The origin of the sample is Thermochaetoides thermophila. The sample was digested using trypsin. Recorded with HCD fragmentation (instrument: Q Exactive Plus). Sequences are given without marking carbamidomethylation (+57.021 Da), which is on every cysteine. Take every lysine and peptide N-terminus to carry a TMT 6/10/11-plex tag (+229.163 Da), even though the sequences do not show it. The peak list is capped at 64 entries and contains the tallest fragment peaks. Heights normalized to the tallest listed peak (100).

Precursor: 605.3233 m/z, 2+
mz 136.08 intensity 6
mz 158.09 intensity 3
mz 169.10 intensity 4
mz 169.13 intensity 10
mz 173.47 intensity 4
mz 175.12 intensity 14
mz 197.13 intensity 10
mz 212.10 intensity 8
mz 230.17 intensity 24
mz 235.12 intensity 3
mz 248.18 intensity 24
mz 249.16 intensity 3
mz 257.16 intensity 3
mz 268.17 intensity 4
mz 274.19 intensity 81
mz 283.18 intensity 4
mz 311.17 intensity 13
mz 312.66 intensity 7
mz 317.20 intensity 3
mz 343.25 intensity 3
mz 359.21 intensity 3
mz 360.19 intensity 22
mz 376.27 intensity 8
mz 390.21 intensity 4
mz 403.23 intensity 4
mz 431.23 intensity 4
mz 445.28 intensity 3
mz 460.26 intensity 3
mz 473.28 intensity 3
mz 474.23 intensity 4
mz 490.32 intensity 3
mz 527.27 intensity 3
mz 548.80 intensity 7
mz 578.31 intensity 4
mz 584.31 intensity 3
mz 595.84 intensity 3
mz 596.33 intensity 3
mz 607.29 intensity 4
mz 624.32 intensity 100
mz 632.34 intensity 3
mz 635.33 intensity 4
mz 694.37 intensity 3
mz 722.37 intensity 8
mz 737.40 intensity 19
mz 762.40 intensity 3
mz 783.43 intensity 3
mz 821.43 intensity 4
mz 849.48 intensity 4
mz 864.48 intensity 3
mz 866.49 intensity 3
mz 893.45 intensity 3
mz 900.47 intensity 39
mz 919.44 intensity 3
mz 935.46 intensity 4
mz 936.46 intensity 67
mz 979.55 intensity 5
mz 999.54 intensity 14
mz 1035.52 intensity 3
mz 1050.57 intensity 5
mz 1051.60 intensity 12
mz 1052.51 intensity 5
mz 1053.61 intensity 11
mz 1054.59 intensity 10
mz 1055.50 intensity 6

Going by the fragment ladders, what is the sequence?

With a charge of 2+, the precursor at m/z 605.3233 amounts to 1208.632 Da as a neutral molecule.

y ladder from the C-terminus, baseline water + proton = 19.018:
y1 175.12: +156.10 = R
y2 274.19: +99.07 = V
y? 632.34: +358.15 = residues not identified by this step
y? 893.45: +261.11 = maybe F + N; order not shown
What remains between the final y ion and the whole peptide (MH+)? 316.19 = S with the terminal +229.16

Beginning at a proton (1.007), read the b ions from the N-terminus:
b1 317.20: +316.19 = S with the terminal +229.16
b3 578.31: +261.11 = maybe F + N; order not shown
b4 635.33: +57.02 = G
b5 722.37: +87.04 = S
b6 821.43: +99.06 = V
b7 936.46: +115.03 = D
From the end of the b ladder to the whole peptide (MH+, less water): 255.17 = maybe R + V; order not shown

The steps fix S<gap 261.11>GSVDVR, where a mass stands for residues that they leave open.

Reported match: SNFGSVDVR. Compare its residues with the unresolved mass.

261.11 Da is NF, whose residues add up to 261.111.
Whole peptide: calculated 1208.635 Da, measured 1208.632.

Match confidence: almost certain, 99%
Peak identities: 158.09 y1-NH3, 175.12 y1, 230.17 whole tag, 257.16 y2-NH3, 274.19 y2, 317.20 b1, 390.21 y7++, 578.31 b3, 632.34 y6, 635.33 b4, 694.37 a5, 722.37 b5, 821.43 b6, 893.45 y8, 919.44 b7-NH3, 936.46 b7